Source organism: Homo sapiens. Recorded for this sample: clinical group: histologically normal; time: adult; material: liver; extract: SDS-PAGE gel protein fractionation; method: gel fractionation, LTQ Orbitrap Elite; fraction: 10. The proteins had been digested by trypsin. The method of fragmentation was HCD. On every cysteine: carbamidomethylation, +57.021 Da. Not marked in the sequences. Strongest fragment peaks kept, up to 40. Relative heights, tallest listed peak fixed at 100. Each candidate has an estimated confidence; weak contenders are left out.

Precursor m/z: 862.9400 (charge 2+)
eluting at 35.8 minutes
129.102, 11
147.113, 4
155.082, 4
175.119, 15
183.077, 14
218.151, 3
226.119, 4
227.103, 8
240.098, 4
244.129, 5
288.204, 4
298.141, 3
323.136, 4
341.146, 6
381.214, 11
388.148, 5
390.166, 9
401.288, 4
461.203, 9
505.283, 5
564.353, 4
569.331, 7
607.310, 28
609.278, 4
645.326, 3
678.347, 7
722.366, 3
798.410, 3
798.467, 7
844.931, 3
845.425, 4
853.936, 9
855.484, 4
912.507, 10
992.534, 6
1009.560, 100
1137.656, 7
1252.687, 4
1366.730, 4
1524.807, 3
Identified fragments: {"y1": 175.119, "y2": 288.204, "y3": 401.288, "y4": 564.353, "y6": 798.467, "y7": 855.484, "y8": 912.507, "y9": 1009.560, "y9++": 505.283, "y10": 1137.656, "y10++": 569.331, "y11": 1252.687, "y12": 1366.730, "y14": 1524.807, "y9-NH3": 992.534, "b2-H2O": 183.077, "b3-H2O": 240.098, "b4-H2O": 341.146, "p-H2O++": 853.936, "internal-PG": 155.082, "internal-DK": 244.129, "internal-GTND": 388.148, "internal-PGGPHY": 609.278}
Peptide call: [Acetyl]-ASGTNDKPGGPHYILR
Probability: 0.99
Elemental formula: C75H117N23O24; Calculated monoisotopic mass: 1723.8642 Da; From protein: Delta-1-pyrroline-5-carboxylate dehydrogenase, mitochondrial (ALDH4A1, P30038); Residues: 525-540; Residues whose order the peaks leave open: A1-S2, G3-T4, P11-H12